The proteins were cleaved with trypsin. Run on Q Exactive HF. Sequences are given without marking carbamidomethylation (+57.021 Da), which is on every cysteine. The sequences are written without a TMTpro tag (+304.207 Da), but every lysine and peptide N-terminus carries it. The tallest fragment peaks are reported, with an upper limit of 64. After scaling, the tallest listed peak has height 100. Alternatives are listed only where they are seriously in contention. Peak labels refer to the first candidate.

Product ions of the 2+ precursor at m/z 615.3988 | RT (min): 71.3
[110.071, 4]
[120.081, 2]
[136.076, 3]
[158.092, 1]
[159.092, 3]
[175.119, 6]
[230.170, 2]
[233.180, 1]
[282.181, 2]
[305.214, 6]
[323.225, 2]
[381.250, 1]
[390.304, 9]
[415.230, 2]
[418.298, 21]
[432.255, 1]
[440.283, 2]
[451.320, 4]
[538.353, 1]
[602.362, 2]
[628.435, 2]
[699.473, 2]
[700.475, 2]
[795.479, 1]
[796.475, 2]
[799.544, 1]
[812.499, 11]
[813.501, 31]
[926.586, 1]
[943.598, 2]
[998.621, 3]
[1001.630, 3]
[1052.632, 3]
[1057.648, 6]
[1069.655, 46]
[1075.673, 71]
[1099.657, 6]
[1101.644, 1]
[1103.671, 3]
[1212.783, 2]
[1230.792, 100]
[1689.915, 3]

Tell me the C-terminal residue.
Arginine (R).

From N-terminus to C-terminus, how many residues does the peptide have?
It has 9 residues.

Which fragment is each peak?
175.119	y1
432.255	y4
602.362	y6
812.499	y8
418.298	b1
628.435	b3
699.473	b4
158.092	y1-17
415.230	y4-17
795.479	y8-17
390.304	a1
305.214	cleaved tag

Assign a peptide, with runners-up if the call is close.
1) IPIAVSGIR (firm)

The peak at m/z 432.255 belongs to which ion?
mz=432.255; ion=y4; description=the last 4 residues (SGIR), charge 1+

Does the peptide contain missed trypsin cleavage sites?
None.

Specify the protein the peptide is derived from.
Stalled ribosome sensor GCN1 (Gcn1, F1LRI5), residues 2522 to 2530; number of other genes with the same peptide: 1.

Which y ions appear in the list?
y1, y4, y6 and y8.